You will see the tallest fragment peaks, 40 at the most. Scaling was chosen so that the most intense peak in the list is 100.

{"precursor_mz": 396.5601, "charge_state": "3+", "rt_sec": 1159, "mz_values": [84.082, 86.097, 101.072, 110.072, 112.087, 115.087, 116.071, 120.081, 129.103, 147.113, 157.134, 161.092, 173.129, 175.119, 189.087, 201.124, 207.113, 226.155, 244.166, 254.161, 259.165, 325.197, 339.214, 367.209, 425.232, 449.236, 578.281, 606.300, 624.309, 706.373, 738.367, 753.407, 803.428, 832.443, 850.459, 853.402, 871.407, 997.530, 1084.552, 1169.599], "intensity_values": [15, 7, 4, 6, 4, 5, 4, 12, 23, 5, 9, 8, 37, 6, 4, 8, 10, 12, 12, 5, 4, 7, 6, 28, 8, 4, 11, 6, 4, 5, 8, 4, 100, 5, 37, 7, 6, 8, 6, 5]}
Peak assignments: 175.119 is y1, 449.236 is y3, 578.281 is y4, 706.373 is y5, 803.428 is y6, 201.124 is b2, 173.129 is a2, 244.166 is a3, 226.155 is int(PK), 84.082 is imm. K-NH3, 86.097 is imm. L/I, 110.072 is imm. H, 112.087 is imm. R-NH3
Putative IDs:
#1 TVAIPKEHHR: 99%
Calculated monoisotopic mass: 1186.6571 Da | Explained intensity: 49% | Bonds covered: 6 of 9 | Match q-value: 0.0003 | Source protein: Vigilin (HDLBP, Q00341) | Protein positions: 154-163 | Measured neutral mass: 1186.658 Da | Order taken from the database: T1-V2, A3-I4

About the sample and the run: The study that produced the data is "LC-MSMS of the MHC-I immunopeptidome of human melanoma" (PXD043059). Derived from Homo sapiens. Recorded for this sample: extract: MHC class I immunoprecipitated peptides. The samples were not digested with a protease. Which instrument? orbitrap.